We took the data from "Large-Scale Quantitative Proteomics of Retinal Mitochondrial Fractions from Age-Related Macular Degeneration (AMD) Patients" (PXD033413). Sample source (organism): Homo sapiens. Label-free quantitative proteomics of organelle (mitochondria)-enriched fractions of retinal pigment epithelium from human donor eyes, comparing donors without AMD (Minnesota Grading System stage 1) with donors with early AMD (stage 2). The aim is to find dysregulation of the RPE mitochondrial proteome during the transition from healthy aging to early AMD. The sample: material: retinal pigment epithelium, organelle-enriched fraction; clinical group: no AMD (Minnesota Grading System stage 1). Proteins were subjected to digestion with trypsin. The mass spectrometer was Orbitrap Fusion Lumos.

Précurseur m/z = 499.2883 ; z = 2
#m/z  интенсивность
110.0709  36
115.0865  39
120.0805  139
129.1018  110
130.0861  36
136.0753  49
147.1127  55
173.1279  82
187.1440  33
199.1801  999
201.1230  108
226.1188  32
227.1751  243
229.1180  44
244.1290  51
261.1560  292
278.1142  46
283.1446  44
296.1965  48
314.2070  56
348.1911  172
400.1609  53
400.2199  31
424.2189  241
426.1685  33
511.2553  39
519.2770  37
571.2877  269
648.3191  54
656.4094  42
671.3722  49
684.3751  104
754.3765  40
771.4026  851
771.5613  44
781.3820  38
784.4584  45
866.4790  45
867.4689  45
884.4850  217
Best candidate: LLSLFYNK, confident
Calculated monoisotopic mass: 996.5644 Da | Matched intensity: 86% | Cleavages seen: 7 of 7 | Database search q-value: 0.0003 | Taxon: Homo sapiens
Matched peaks: y1 = 147.1127 | y2 = 261.1560 | y3 = 424.2189 | y4 = 571.2877 | y5 = 684.3751 | y6 = 771.4026 | y7 = 884.4850 | b2 = 227.1751 | b3 = 314.2070 | y1-H2O = 129.1018 | y1-NH3 = 130.0861 | y2-NH3 = 244.1290 | y6-NH3 = 754.3765 | y7-H2O = 866.4790 | b3-H2O = 296.1965 | a2 = 199.1801 | LS-CO internal = 173.1279 | LS internal = 201.1230 | YN internal = 278.1142 | SLF internal = 348.1911 | SLFY internal = 511.2553 | imm F = 120.0805 | imm Y = 136.0753